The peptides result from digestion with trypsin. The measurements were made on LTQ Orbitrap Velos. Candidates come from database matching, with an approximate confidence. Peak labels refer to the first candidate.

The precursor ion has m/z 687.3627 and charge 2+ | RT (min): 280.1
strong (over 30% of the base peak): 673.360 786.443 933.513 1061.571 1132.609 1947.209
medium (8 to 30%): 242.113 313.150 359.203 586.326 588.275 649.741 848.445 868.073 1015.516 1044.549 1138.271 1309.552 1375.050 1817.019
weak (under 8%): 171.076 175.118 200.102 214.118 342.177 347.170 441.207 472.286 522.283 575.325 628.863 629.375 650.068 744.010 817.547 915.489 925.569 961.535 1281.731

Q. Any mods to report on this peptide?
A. Yes. To be listed: acetylation on the N-terminus.

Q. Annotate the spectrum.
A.
y8 933.51
y9 1061.57
y7 786.44
y6 673.36
y10 1132.61
b10 1015.52
y9-17 1044.55
b6 588.28
b3 242.11
y3 359.20
b4 313.15
y5 586.33
b5 441.21
y4 472.29
b2 171.08
y9-18^2+ 522.28
y3-17 342.18
a3 214.12
y1 175.12
internal-AQ 200.10
internal-AQF 347.17

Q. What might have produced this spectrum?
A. [Acetyl]-AGAAQFLSNLPSR 99%

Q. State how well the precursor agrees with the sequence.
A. With a calculated m/z of 687.3622, the error comes to +0.7 ppm.